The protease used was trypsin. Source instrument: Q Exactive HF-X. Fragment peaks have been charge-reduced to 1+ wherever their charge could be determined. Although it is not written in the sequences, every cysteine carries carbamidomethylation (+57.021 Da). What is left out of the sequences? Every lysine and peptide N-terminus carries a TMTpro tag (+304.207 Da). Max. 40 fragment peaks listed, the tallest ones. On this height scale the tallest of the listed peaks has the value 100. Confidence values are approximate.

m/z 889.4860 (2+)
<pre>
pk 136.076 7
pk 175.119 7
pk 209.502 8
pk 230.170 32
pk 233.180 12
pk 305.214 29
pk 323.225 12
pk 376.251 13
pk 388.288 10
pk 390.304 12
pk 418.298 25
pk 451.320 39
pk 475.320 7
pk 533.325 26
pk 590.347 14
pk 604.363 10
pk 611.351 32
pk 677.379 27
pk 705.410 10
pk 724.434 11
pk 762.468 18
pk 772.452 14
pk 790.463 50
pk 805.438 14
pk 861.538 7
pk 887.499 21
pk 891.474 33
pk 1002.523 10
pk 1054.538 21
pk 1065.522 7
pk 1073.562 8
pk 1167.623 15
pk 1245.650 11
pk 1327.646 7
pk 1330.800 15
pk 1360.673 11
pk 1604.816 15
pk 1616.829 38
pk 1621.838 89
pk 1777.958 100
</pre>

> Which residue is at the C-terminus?
Lysine, symbol K.

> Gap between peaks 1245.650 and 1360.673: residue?
Observed difference: 115.023. Matching residue: aspartate (D). Residue mass: 115.027.

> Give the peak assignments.
| m/z | ion |
|---|---|
| 451.32 | y1 +K |
| 611.35 | y2 +C |
| 724.43 | y3 +I |
| 887.50 | y4 +Y |
| 1002.52 | y5 +D |
| 1073.56 | y6 +A |
| 1245.65 | y8 +AT |
| 1360.67 | y9 +D |
| 418.30 | b1 +I |
| 533.33 | b2 +D |
| 604.36 | b3 +A |
| 705.41 | b4 +T |
| 891.47 | b6 +AD |
| 1054.54 | b7 +Y |
| 1167.62 | b8 +I |
| 1327.65 | b9 +C |
| 390.30 | a1 |
| 1777.96 | precursor |
| 136.08 | imm. Y |
| 305.21 | tag ion |

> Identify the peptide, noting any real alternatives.
IDATADYICK
Assignment confidence: 99%

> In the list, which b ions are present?
b1, b2, b3, b4, b6, b7, b8 and b9.

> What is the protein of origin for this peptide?
ATP-citrate synthase (ACLY, A0A9F2N4B9), residues 221 to 230.